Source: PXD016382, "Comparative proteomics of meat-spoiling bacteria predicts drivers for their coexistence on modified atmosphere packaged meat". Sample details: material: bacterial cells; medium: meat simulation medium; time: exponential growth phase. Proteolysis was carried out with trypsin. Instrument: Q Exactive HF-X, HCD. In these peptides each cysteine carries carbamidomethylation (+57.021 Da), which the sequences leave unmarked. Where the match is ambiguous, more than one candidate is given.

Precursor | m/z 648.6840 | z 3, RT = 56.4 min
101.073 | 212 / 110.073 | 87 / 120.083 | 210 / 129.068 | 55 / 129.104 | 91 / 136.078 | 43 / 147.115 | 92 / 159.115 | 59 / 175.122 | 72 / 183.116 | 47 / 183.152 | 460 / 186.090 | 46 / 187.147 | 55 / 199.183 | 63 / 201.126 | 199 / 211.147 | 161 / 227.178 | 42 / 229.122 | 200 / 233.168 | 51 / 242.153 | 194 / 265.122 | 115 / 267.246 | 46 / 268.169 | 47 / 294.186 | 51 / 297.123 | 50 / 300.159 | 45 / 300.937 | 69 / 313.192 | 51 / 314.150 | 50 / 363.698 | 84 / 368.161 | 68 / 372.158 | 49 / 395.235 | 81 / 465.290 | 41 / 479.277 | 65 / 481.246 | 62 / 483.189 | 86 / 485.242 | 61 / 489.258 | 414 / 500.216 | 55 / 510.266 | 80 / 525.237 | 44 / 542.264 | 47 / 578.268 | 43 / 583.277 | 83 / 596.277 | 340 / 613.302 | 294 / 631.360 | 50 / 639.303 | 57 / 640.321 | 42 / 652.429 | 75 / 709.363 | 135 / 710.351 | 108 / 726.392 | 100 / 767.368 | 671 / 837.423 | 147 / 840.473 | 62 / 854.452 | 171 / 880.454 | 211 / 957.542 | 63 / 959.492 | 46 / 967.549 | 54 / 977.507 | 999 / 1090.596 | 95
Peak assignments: 147.115 is y(1) +K; 294.186 is y(2) +F; 395.235 is y(3) +T; 510.266 is y(4) +D; 639.303 is y(5) +E; 710.351 is y(6) +A; 767.368 is y(7) +G; 880.454 is y(8) +I; 977.507 is y(9) +P; 489.258 is y(9)(2+); 1090.596 is y(10) +L; 229.122 is b(2) +LD; 300.159 is b(3) +A; 485.242 is b(5) +NA; 542.264 is b(6) +G; 613.302 is b(7) +A; 726.392 is b(8) +I; 854.452 is b(9) +Q; 129.104 is y(1)-H2O; 959.492 is y(9)-H2O; 525.237 is b(6)-NH3; 596.277 is b(7)-NH3; 709.363 is b(8)-NH3; 837.423 is b(9)-NH3; 201.126 is a(2); 129.068 is int AG; 183.152 is int LP-CO; 186.090 is int AN; 211.147 is int LP; 242.153 is int IQ; 268.169 is int PIG; 313.192 is int AIQ; 314.150 is int ANAG; 372.158 is int DANA; 583.277 is int PIGAED; 101.073 is Imm-Q; 120.083 is Imm-F
Putative peptide: LDANAGAIQLPIGAEDTFK
Certainty: 99%
Mods: none | Chemical formula: C86H138N22O29 | Precursor error: +15.5 ppm | Bonds covered: 16 of 18 | From protein: Elongation factor G (fusA, A0A1D2JVD7) | Neutral mass: 1943.030 Da